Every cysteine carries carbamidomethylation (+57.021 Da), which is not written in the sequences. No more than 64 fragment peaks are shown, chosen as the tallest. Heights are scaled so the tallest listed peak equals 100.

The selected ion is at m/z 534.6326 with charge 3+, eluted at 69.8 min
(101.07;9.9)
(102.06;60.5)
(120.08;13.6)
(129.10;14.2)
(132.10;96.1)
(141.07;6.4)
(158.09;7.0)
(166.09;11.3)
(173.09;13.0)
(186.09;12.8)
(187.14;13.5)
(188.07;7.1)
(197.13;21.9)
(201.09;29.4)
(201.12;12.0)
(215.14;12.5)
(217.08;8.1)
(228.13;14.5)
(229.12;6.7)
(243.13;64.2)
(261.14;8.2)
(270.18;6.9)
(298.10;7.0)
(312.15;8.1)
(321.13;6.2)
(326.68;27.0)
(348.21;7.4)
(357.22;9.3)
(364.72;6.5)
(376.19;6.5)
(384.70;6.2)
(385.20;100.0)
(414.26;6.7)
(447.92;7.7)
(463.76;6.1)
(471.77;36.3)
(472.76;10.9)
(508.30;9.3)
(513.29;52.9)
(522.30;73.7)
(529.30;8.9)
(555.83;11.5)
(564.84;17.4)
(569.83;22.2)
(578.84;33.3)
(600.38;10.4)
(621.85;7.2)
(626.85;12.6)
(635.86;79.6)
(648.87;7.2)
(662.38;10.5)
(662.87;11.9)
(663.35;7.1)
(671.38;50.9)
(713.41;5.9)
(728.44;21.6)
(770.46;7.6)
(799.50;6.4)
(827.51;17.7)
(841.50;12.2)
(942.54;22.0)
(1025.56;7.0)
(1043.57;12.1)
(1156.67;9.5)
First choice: RKTTLQVDTLNAEL - 0.99
Mods: none | Formula: C68H120N20O24 | Monoisotopic mass: 1600.8784 Da | Error: -1.5 ppm | Explained intensity: 70% | Backbone bonds with an ion: 9 of 13 | From protein: Myosin-10 (MYH10, P35580) | Protein positions: 1760-1773 | Organism: Homo sapiens | Precursor neutral mass: 1600.876 Da
Peak identities: 132.10 (y_1+ +L), 261.14 (y_2+ +E), 600.38 (b_5+), 728.44 (b_6+ +Q), 364.72 (b_6++), 827.51 (b_7+ +V), 414.26 (b_7++), 942.54 (b_8+ +D), 471.77 (b_8++), 1043.57 (b_9+ +T), 522.30 (b_9++), 1156.67 (b_10+ +L), 578.84 (b_10++), 635.86 (b_11++ +N), 671.38 (b_12++ +A), 243.13 (y_2-H2O+), 1025.56 (b_9-H2O+), 513.29 (b_9-H2O++), 569.83 (b_10-H2O++), 626.85 (b_11-H2O++), 662.38 (b_12-H2O++), 158.09 (internal NA-CO), 173.09 (internal AE-CO), 186.09 (internal NA), 187.14 (internal TL-CO), 197.13 (internal TL-H2O), 201.09 (internal AE), 215.14 (internal TL), 217.08 (internal DT), 228.13 (internal QV), 101.07 (imm(Q)), 102.06 (imm(E)), 662.87 (b_12-H2O++ isotope)

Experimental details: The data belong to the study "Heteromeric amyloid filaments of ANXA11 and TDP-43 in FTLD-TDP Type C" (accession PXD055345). Source organism: Homo sapiens. Sample details: material: prefrontal cortex, sarkosyl-insoluble filament extract; clinical group: FTLD-TDP type C; extract: sarkosyl-insoluble, chymotrypsin digest; fraction: 3. The proteins underwent chymotrypsin digestion. Instrument: Q Exactive Plus; fragmentation: HCD.